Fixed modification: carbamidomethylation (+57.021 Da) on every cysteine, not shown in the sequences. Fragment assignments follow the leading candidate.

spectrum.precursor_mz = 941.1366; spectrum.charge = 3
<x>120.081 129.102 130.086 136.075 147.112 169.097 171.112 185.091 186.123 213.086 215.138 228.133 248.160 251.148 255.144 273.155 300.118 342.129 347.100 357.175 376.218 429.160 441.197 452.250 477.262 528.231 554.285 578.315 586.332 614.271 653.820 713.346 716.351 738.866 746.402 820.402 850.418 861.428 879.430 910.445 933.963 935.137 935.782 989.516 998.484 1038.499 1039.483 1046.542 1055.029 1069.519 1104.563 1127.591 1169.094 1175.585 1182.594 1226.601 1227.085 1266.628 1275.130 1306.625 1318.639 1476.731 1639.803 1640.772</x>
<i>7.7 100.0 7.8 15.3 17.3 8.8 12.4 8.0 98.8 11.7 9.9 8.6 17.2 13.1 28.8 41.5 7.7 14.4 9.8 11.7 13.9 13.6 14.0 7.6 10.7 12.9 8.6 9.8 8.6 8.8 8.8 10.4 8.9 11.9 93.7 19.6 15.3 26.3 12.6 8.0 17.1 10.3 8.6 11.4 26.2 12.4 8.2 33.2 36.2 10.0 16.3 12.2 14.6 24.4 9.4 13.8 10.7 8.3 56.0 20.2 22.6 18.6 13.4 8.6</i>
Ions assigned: 147.112 y(1) +K | 248.160 y(2) +T | 376.218 y(4) +GA | 477.262 y(5) +T | 578.315 y(6) +T | 746.402 y(8) +PA | 861.428 y(9) +D | 989.516 y(10) +K | 1046.542 y(11) +G | 1175.585 y(12) +E | 1306.625 y(13) +M | 653.820 y(13)(2+) | 1476.731 y(15) +GL | 738.866 y(15)(2+) | 1639.803 y(16) +Y | 820.402 y(16)(2+) | 933.963 y(18)(2+) +NI | 998.484 y(19)(2+) +E | 1055.029 y(20)(2+) +L | 1104.563 y(21)(2+) +V | 1169.094 y(22)(2+) +E | 1226.601 y(23)(2+) +D | 1275.130 y(24)(2+) +P | 850.418 y(24)(3+) | 1318.639 y(25)(2+) +S | 186.123 b(2) +GK | 273.155 b(3) +S | 614.271 b(6) +PDE | 713.346 b(7) +V | 357.175 b(7)(2+) | 1069.519 b(10) +LEN | 1182.594 b(11) +I | 1038.499 b(19)(2+) | 129.102 y(1)-H2O | 130.086 y(1)-NH3 | 169.097 b(2)-NH3 | 255.144 b(3)-H2O | 879.430 b(16)-H2O(2+) | 935.137 prec-H2O(3+) | 171.112 internal-GL | 185.091 internal-SP | 213.086 internal-PD | 228.133 internal-NI | 300.118 internal-SPD | 342.129 internal-PDE | 429.160 internal-SPDE | 441.197 internal-PDEV | 554.285 internal-PDEVL | 136.075 imm. Y
Best hit: GKSPDEVLENIYGLMEGKDPATTGATK [99%]
Mods: none
Calculated monoisotopic mass: 2820.3851 Da
Precursor error: +1.0 ppm
Matched intensity: 88%
Backbone bonds with an ion: 22 of 26
Organism: Homo sapiens

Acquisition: Organism of origin: Homo sapiens. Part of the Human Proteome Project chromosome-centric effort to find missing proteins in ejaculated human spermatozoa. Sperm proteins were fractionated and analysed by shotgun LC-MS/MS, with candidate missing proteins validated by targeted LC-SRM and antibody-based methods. Recorded for this sample: material: ejaculated spermatozoa. Proteins were cut into peptides with trypsin. MS2 fragmentation method: HCD.